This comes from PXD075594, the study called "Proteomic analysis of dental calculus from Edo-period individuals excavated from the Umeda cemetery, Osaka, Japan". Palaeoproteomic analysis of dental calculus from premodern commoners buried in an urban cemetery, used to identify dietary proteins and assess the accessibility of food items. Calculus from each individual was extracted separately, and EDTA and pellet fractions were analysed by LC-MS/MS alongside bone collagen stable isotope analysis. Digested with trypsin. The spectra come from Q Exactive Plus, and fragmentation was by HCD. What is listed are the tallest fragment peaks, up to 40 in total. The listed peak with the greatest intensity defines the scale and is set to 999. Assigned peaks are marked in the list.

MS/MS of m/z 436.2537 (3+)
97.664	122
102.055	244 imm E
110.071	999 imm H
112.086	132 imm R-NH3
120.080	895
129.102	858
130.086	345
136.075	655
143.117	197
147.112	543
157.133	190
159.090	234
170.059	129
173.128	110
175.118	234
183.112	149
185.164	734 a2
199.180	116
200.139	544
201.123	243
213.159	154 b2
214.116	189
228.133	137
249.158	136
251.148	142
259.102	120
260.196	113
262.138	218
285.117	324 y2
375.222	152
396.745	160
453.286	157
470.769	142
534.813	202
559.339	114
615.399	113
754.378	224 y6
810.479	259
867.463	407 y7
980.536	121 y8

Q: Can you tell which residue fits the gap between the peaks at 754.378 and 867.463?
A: The gap comes to 113.085. The residue that fits is leucine or isoleucine (L/I), residue mass 113.084.

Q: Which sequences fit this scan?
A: IVNLIERLAHE
How sure: near certain, 99%

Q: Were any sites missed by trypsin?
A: 1 altogether: after R7.